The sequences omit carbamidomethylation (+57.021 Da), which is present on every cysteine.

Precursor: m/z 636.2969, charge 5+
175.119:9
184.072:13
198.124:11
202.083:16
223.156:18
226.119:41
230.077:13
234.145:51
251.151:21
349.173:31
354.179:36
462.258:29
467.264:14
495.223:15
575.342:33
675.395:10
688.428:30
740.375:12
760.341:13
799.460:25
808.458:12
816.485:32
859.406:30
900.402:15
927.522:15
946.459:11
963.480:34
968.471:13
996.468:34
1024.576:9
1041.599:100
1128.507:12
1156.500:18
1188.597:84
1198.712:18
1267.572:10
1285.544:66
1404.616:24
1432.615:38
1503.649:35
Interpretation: HLEDHQVHCEFALVNCPQCQRPFQK
Chance of being right: 99%
Mods: only the fixed ones
Molecular formula: C136H205N43O40S3
Monoisotopic mass: 3176.4491 Da
Precursor error: -0.3 ppm
Share of listed intensity explained: 50%
Protein: TNF receptor-associated factor 6 (Traf6, P70196)
Position in protein: 147-171
Observed mass: 3176.448 Da
Residues whose order the peaks leave open: H1-L2, E3-D4, H5-Q6, L13-C16, P17-Q18, C19-Q20, R21-K25
Annotated peaks:
175.119:9 (unassigned)
184.072:13 (unassigned)
198.124:11 (internal PQ-28)
202.083:16 (unassigned)
223.156:18 (a2)
226.119:41 (internal PQ)
230.077:13 (unassigned)
234.145:51 (unassigned)
251.151:21 (b2)
349.173:31 (unassigned)
354.179:36 (unassigned)
462.258:29 (unassigned)
467.264:14 (unassigned)
495.223:15 (b4)
575.342:33 (unassigned)
675.395:10 (y5)
688.428:30 (unassigned)
740.375:12 (unassigned)
760.341:13 (b6)
799.460:25 (unassigned)
808.458:12 (unassigned)
816.485:32 (unassigned)
859.406:30 (b7)
900.402:15 (unassigned)
927.522:15 (unassigned)
946.459:11 (y7-17)
963.480:34 (y7)
968.471:13 (a8)
996.468:34 (b8)
1024.576:9 (unassigned)
1041.599:100 (unassigned)
1128.507:12 (a9)
1156.500:18 (b9)
1188.597:84 (y9)
1198.712:18 (unassigned)
1267.572:10 (unassigned)
1285.544:66 (b10)
1404.616:24 (a11)
1432.615:38 (b11)
1503.649:35 (b12)

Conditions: Species listed for the study: Homo sapiens and Mus musculus. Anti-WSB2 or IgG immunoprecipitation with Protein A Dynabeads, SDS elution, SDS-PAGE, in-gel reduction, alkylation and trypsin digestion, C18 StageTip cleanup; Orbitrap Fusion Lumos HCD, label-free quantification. Sample details: material: testis lysate; treatment: anti-WSB2 pull-down. Protease: trypsin. Instrument used: Orbitrap Fusion Lumos. Note that fragments of known charge are reported as if singly charged.